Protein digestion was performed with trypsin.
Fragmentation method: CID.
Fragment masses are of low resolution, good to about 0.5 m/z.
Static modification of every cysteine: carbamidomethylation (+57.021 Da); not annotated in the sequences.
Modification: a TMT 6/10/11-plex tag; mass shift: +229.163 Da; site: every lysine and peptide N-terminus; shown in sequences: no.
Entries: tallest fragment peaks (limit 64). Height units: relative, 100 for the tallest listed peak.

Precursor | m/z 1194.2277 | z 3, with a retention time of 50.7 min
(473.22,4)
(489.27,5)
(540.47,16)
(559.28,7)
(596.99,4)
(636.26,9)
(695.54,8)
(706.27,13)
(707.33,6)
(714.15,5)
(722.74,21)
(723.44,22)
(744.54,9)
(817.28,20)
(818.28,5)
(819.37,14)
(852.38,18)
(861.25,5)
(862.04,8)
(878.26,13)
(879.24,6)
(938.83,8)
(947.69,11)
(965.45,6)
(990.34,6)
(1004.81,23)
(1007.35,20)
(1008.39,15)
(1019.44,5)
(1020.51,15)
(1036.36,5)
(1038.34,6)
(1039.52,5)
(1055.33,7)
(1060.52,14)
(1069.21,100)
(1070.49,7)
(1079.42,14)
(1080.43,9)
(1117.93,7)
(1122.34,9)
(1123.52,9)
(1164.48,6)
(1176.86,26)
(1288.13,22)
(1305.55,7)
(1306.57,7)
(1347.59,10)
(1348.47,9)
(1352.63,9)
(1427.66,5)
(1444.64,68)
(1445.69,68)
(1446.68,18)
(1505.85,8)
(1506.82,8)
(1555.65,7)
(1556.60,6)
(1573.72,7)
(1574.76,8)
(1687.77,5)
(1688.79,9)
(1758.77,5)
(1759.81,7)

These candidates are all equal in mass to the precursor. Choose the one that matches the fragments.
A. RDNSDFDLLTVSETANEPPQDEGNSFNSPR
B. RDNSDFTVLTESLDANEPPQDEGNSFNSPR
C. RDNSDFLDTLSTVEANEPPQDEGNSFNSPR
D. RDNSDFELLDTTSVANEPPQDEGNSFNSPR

RDNSDFDLLTVSETANEPPQDEGNSFNSPR, candidate A. The number of matched b and y ions is 23 for A, 17 for B, 17 for C and 18 for D.

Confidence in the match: near certain
Fragment ions:
| m/z | ion |
|---|---|
| 1069.21 | b17²⁺ |
| 1444.64 | y13 |
| 1445.69 | y13 isotope |
| 1004.81 | b16²⁺ |
| 722.74 | y13²⁺ |
| 1007.35 | y9 |
| 817.28 | b5 |
| 540.47 | b7²⁺ |
| 1008.39 | y9 isotope |
| 1079.42 | b7 |
| 878.26 | y8 |
| 947.69 | b15²⁺ |
| 1347.59 | y12 |
| 1080.43 | b7 isotope |
| 1122.34 | y10 |
| 1348.47 | y12 isotope |
| 1574.76 | b12-H2O |
| 1506.82 | b11 isotope |
| 1505.85 | b11 |
| 1555.65 | y14-H2O |
| 1573.72 | y14 |
| 1305.55 | b9 |
| 1038.34 | y19²⁺ |
| 1164.48 | a8 |
| 990.34 | y9-NH3 |
| 879.24 | y8 isotope |
| 1427.66 | y13-NH3 |
| 1687.77 | y15 |
| 818.28 | b5 isotope |
| 1758.77 | y16 |